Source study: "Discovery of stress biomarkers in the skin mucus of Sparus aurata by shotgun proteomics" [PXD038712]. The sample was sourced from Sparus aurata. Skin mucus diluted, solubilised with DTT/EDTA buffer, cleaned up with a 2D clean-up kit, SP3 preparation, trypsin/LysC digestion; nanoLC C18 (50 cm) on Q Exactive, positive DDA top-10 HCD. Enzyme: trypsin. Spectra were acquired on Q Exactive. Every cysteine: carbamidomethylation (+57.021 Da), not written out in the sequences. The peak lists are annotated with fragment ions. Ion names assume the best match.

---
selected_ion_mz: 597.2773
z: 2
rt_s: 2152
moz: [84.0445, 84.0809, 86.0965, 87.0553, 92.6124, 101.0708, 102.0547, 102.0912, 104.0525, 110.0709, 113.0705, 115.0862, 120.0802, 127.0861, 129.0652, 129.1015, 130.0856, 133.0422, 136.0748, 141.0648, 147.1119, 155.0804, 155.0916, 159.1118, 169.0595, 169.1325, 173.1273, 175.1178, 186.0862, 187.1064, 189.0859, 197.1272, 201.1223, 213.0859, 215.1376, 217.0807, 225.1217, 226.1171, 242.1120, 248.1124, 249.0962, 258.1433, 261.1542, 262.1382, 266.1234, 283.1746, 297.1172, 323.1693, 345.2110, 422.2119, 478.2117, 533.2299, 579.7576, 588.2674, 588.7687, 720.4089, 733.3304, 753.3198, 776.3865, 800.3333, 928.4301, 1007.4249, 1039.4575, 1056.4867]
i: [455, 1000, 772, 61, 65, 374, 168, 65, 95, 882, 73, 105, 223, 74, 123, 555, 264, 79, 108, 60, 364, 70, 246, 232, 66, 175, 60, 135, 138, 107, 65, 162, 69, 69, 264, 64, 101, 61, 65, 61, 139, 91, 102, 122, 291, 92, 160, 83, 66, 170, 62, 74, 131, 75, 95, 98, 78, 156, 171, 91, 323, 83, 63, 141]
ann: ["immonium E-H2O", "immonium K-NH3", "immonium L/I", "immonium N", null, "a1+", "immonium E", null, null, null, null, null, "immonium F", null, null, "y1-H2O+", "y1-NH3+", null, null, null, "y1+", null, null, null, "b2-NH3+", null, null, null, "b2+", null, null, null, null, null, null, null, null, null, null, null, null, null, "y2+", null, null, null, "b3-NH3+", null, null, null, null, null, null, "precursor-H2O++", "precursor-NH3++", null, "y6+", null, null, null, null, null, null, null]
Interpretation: QGQFDEDLNK
Match confidence: fairly high, 90%
Modified residues: none; Molecular formula: C50H76N14O20; Monoisotopic mass: 1192.5360 Da; Error: +3.4 ppm; Matched intensity: 44%; Backbone bonds with an ion: 4 of 9; Neutral mass: 1192.540 Da; Order taken from the database: Q1-G2, Q3-F4, D5-L8